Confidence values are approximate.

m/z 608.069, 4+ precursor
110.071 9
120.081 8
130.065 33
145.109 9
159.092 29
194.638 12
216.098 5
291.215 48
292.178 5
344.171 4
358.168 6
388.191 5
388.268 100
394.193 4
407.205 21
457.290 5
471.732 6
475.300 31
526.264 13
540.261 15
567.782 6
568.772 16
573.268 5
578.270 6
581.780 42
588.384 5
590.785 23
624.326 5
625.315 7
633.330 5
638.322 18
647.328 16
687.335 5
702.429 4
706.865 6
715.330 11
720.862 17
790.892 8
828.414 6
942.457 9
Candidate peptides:
#1 [iTRAQ4plex]-FN[Deamidated]GGGHINHTIFWTNLSPK[iTRAQ4plex] 0.99
Monoisotopic mass: 2428.2531 Da | Explained intensity: 81% | Bond coverage: 15 of 18 | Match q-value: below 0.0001 | Observed mass: 2428.247 Da
Peak annotations: 110.071 -> immonium H, 120.081 -> immonium F, 145.109 -> whole tag, 159.092 -> immonium W, 194.638 -> y2^2, 216.098 -> int(TN), 291.215 -> y1, 292.178 -> b1, 358.168 -> b6^2, 388.268 -> y2, 394.193 -> b10^3, 407.205 -> b2, 457.290 -> y3-H2O, 471.732 -> b8^2, 475.300 -> y3, 540.261 -> b9^2, 578.270 -> b5, 581.780 -> b10-H2O^2, 588.384 -> y4, 590.785 -> b10^2, 638.322 -> b11-H2O^2, 647.328 -> b11^2, 687.335 -> a6, 702.429 -> y5, 715.330 -> b6, 720.862 -> b12^2, 828.414 -> b7, 942.457 -> b8

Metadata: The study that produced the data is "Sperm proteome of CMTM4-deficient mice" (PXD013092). Species of origin: Mus musculus. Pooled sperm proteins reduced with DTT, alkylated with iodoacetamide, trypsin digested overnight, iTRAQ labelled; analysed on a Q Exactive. The sample: material: sperm; itraq mix: Cmtm4 knockout and wild type. Proteins were proteolysed with trypsin. The instrument used was Q Exactive.